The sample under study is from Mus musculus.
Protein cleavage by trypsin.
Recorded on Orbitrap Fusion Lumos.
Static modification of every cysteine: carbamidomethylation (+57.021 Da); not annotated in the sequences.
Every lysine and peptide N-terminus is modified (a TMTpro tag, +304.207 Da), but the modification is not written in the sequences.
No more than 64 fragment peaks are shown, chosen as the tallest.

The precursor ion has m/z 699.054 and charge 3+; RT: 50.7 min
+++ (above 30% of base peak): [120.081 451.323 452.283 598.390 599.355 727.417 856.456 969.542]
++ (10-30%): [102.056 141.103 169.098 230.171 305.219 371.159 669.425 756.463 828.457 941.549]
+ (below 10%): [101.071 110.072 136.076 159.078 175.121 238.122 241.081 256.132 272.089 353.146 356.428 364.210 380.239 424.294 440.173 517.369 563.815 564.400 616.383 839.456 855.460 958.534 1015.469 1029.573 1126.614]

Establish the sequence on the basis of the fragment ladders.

The precursor's neutral mass is 2094.140 Da, given m/z 699.054 and charge 3+.

From the C-terminus, the y series, with water plus one proton (19.018) as its origin:
y1 451.323: +432.305 = K(+304.21)
y2 598.390: +147.067 = F
y3 669.425: +71.035 = A
y4 756.463: +87.038 = S
y6 958.534: +202.071 = perhaps A + M, or D + S (order unknown)
y7 1029.573: +71.039 = A
y8 1126.614: +97.041 = P
From the final y ion to the whole peptide (MH+): 968.53 = a stretch that the mass alone does not identify

b series (read from the N-terminus; start 1.007, a proton):
b1 452.283: +451.276 = F with the terminal +304.21
b2 599.355: +147.072 = F
b3 727.417: +128.062 = Q
b4 856.456: +129.039 = E
b5 969.542: +113.086 = L/I

The steps fix FFQELPA[202.071 Da]SAFK, where a mass stands for residues that they leave open. L stands for leucine or isoleucine, which have the same mass.

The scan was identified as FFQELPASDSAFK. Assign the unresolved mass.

SD accounts for the 202.071 gap (calc. 202.059).
Calculated mass 2094.128 Da; observed 2094.140 Da.

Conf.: 99%
Assigned peaks: b4 = 856.456; y2 = 598.390; y1 = 451.323; b3 = 727.417; b2 = 599.355; immonium F = 120.081; b5 = 969.542; b1 = 452.283; int. PA = 169.098; y4 = 756.463; int. PA-CO = 141.103; y3 = 669.425; immonium E = 102.056; int. PASD = 371.159; a5 = 941.549; whole tag = 305.219; int. PAS = 256.132; y8 = 1126.614; y6 = 958.534; y8++ = 563.815; a1 = 424.294; y7 = 1029.573; int. AS = 159.078; immonium Q = 101.071; int. PAS-H2O = 238.122